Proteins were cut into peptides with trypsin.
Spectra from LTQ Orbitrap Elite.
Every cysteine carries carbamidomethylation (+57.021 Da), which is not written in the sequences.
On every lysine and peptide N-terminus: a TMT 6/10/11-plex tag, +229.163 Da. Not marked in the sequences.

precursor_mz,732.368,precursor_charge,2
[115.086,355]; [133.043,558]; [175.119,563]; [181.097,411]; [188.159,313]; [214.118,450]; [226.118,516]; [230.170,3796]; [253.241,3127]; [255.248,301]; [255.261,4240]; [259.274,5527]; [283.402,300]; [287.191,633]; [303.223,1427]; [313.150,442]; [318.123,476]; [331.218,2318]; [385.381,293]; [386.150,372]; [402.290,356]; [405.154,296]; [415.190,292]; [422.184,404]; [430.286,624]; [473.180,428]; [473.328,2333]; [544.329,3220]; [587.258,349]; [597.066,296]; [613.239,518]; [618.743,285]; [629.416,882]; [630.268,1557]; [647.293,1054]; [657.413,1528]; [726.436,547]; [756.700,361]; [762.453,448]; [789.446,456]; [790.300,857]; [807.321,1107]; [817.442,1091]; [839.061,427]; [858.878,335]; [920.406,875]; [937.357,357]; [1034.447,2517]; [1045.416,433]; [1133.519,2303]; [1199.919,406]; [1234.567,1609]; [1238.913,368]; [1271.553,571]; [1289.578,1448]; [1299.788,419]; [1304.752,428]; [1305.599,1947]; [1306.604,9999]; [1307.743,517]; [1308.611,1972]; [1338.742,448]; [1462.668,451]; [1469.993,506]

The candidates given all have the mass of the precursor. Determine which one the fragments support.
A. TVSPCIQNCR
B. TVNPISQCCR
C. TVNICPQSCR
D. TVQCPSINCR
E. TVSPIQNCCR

The answer is TVNICPQSCR, option C. Matched b and y ions per candidate: 5 for A, 7 for B, 12 for C, 5 for D and 5 for E.

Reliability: confident, 99%
Marked peaks: immonium C(cam) at 133.043 | y1 at 175.119 | tag ion at 230.170 | a1 at 303.223 | internal-PQS at 313.150 | y2-NH3 at 318.123 | b1 at 331.218 | internal-CPQ at 386.150 | a2 at 402.290 | y3-NH3 at 405.154 | y3 at 422.184 | b2 at 430.286 | internal-CPQS at 473.180 | b3 at 544.329 | a4 at 629.416 | y5-NH3 at 630.268 | y5 at 647.293 | b4 at 657.413 | a5 at 789.446 | y6-NH3 at 790.300 | y6 at 807.321 | b5 at 817.442 | y7 at 920.406 | y8 at 1034.447 | y9 at 1133.519